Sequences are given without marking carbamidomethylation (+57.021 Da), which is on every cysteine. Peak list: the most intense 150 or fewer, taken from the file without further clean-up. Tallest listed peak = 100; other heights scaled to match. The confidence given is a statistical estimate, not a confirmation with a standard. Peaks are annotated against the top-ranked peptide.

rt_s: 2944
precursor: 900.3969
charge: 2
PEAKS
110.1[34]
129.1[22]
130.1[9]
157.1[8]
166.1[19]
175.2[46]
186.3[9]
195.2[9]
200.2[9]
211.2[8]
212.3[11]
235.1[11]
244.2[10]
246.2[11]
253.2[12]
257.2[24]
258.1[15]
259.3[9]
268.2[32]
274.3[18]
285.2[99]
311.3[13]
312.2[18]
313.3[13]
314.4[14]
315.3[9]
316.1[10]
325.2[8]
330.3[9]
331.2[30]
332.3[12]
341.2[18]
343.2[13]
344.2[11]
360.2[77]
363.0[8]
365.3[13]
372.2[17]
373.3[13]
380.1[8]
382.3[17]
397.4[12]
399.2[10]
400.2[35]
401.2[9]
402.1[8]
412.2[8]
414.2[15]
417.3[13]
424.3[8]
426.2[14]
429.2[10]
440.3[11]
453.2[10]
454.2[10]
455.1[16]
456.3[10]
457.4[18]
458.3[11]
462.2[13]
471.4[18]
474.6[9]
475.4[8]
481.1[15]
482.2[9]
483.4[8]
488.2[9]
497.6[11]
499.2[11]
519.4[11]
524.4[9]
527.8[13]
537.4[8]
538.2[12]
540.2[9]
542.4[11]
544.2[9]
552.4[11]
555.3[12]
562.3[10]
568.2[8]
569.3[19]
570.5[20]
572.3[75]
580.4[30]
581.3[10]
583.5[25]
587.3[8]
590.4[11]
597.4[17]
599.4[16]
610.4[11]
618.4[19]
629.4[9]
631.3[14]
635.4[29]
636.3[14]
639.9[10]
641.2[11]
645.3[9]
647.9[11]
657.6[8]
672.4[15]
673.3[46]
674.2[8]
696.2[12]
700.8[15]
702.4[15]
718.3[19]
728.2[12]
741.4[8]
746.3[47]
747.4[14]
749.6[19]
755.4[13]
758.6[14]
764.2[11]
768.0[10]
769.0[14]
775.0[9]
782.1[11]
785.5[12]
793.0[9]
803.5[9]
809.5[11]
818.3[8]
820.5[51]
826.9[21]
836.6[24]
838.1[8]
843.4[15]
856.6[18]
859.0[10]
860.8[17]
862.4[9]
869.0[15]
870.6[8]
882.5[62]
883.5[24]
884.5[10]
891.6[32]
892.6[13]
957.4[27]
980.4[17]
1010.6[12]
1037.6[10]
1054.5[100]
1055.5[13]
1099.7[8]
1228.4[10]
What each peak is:
- 175.2: y1
- 246.2: y2
- 360.2: y3
- 572.3: y5
- 673.3: y6
- 820.5: y7
- 957.4: y8
- 1054.5: y9
- 285.2: b2
- 400.2: b3
- 746.3: b5
- 843.4: b6
- 980.4: b7
- 1228.4: b9
- 157.1: y1-18
- 343.2: y3-17
- 728.2: b5-18
- 257.2: a2
- 372.2: a3
- 718.3: a5
- 891.6: parent-18^2
- 110.1: imm. H
- 401.2: b3 M+1
- 674.2: y6 M+1
- 747.4: b5 M+1
- 1055.5: y9 M+1
Candidate: FHDW(diox)QPHFTPDNAR, probability 0.90
Calculated mass: 1798.7812 Da
Intensity explained: 35%
Precursor neutral mass: 1798.779 Da

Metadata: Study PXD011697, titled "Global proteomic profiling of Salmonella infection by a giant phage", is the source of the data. Sample details: organism: Salmonella enterica serovar Typhimurium; material: cells; medium: M9CA medium with glucose. Peptides were produced with trypsin as the protease. Instrument for these spectra: Orbitrap Fusion Lumos. Fragment m/z values are accurate only to about 0.5.